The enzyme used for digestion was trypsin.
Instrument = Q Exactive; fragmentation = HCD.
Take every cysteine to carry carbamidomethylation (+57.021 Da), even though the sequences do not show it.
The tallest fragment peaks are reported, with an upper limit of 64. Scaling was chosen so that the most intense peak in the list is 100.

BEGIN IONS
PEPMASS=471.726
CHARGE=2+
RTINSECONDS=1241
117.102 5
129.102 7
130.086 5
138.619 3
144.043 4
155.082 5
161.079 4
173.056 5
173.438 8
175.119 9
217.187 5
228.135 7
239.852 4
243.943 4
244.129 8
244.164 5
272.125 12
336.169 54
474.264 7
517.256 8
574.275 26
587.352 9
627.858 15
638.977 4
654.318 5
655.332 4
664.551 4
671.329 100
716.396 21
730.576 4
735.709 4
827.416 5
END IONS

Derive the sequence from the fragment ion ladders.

Converting the precursor at m/z 471.726 (2+) to neutral mass gives 941.437 Da.

Here is the y series, read from the C-terminus and starting from water plus a proton (19.018):
y1 175.119: +156.101 = R
y? 517.256: +342.137 = residues left unassigned
y? 574.275: +57.019 = G
y? 671.329: +97.054 = P
y? 827.416: +156.087 = possibly R, or G + V
Interval from the last y ion to the full peptide (MH+): 115.03 = D

From the N-terminus, the b series, with one proton (1.007) as its origin:
b2 173.056: +172.049 = possibly D + G
b3 272.125: +99.069 = V

Across the two ladders, b 173.056 to the complement of y 827.416: 57.02 = G

Partial sequence: DGVPG(342.137 Da)R.

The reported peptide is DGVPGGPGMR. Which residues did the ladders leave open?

342.137 Da is GPGM, whose residues add up to 342.136.
Calculated mass 941.439 Da; observed 941.437 Da.

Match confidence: 99%
Interpreted peaks:
155.08 → internal PG
173.06 → b2
175.12 → y1
244.13 → a3
272.13 → b3
336.17 → y7^2+
517.26 → y5
574.28 → y6
671.33 → y7
827.42 → y9